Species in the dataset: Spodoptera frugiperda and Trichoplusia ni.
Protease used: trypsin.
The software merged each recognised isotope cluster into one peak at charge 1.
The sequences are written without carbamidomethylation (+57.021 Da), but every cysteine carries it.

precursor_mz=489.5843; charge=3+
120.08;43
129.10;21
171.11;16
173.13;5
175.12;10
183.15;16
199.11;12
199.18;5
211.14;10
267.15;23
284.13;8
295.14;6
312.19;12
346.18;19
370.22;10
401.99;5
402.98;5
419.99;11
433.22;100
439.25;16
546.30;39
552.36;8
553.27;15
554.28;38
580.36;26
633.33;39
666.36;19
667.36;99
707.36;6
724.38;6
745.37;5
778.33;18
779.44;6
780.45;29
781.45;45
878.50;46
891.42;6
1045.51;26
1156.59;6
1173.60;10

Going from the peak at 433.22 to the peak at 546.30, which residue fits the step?
Difference 113.08, in line with leucine or isoleucine (L/I) (residue mass 113.08).

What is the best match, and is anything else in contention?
{"FFKPADQSLSGNR": 0.99}

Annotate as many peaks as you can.
120.08 imm F | 175.12 y1 | 267.15 a2 | 284.13 int. PAD | 295.14 b2 | 346.18 y3 | 433.22 y4 | 546.30 y5 | 633.33 y6

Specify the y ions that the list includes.
y1, y3, y4, y5 and y6.

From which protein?
Nuclear pore complex protein Nup153 (LOC113506133, A0A7E5WVF1, Trichoplusia ni), residues 289 to 301.